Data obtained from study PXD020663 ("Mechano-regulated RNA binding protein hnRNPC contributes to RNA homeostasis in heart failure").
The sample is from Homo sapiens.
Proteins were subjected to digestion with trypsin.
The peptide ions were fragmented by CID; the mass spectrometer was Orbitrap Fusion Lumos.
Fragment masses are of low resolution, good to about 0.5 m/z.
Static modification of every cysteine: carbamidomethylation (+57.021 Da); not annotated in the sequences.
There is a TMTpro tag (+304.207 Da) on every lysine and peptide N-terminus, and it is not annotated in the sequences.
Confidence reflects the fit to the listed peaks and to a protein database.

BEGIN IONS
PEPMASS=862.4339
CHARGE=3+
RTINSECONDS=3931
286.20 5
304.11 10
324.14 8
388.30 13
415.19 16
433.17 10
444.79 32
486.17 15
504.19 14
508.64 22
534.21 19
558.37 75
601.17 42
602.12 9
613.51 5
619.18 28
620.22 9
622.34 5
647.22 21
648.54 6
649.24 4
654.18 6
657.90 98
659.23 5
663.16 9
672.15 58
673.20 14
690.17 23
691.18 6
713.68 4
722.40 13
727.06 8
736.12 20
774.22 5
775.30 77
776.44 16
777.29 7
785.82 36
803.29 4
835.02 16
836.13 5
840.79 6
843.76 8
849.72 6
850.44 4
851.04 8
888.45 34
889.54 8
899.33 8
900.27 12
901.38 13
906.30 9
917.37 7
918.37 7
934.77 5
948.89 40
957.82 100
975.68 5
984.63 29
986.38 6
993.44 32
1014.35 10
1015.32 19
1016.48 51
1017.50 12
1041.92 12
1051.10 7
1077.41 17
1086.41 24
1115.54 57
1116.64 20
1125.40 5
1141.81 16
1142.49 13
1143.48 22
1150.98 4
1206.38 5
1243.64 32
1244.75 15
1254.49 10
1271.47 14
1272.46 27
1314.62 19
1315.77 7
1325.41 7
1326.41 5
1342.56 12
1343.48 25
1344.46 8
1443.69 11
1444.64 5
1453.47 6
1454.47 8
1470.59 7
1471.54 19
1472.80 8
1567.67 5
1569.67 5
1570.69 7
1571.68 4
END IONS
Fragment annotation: -
Proposed peptides: unknown
Neutral mass: 2584.280 Da